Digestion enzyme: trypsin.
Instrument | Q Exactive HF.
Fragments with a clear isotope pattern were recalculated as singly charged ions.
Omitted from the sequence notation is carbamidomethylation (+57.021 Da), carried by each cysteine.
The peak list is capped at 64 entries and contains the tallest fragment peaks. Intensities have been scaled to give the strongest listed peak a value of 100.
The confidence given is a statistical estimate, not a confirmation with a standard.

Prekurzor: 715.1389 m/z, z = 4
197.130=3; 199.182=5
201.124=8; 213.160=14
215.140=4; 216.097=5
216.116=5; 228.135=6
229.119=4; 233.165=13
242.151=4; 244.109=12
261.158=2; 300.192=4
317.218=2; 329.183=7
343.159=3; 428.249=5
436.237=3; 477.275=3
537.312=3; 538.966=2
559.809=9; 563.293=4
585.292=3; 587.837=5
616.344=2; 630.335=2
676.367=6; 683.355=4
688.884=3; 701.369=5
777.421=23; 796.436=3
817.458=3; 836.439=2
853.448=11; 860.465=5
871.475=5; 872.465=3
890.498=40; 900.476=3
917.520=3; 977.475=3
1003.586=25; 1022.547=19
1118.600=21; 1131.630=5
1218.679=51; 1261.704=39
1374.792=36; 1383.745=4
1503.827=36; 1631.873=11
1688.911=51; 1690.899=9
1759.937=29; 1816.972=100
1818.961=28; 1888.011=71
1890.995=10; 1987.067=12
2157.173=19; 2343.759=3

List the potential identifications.
GWGTSVIIGVAGAGQEISTRPFQLVTGR (high, 99%)

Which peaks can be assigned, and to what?
201.124 internal IS, 213.160 internal VI, 216.116 a2, 228.135 internal GVA, 242.151 internal QL, 244.109 b2, 300.192 internal SVI, 537.312 y9++, 587.837 y10++, 683.355 b7-H2O, 701.369 b7, 796.436 b8-H2O, 836.439 y15-NH3++, 853.448 b9-H2O, 871.475 b9, 900.476 y8-NH3, 917.520 y8, 1022.547 y20++, 1261.704 y11, 1374.792 y12, 1503.827 y13, 1631.873 y14, 1688.911 y15, 1759.937 y16, 1816.972 y17, 1888.011 y18, 1987.067 y19, 2157.173 y21